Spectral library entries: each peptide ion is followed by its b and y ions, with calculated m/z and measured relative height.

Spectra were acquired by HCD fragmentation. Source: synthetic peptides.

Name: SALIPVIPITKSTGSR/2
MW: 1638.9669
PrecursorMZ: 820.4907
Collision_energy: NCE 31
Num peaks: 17
159.076 7 b2
272.160 73 b3
385.245 9 b4
473.769 12 y9^2
482.297 1 b5
507.252 2 y5
530.311 8 y10^2
581.366 4 b6
628.372 40 y12^2
684.914 4 y13^2
736.395 2 y7
849.479 2 y8
946.532 53 y9
1059.616 7 y10
1158.684 4 y11
1255.737 100 y12
1368.821 2 y13

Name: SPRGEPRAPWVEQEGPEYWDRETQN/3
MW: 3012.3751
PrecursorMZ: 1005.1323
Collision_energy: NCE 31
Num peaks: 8
390.709 20 b7^2
527.257 100 b5
647.311 40 y5
681.849 40 b12^2
810.400 40 b14^2
951.958 20 b17^2
1184.043 40 b20^2
1244.070 40 y20^2

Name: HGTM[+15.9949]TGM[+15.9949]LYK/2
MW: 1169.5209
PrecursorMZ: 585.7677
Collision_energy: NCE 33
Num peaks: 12
147.113 78 y1
195.088 100 b2
296.135 19 b3
301.124 25 b6^2
310.176 71 y2
374.641 31 b7^2
423.260 15 y3
601.240 25 b6
627.317 13 y5
748.275 42 b7
861.359 26 b8
1033.469 22 y9

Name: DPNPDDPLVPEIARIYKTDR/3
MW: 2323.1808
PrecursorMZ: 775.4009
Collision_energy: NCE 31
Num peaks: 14
175.119 14 y1
213.087 16 b2
327.130 11 b3
539.210 3 b5
568.333 3 y9^2
654.237 4 b6
681.380 38 y11^2
730.915 8 y12^2
787.457 4 y13^2
835.983 100 y14^2
893.497 18 y15^2
951.010 9 y16^2
999.536 51 y17^2
1056.558 5 y18^2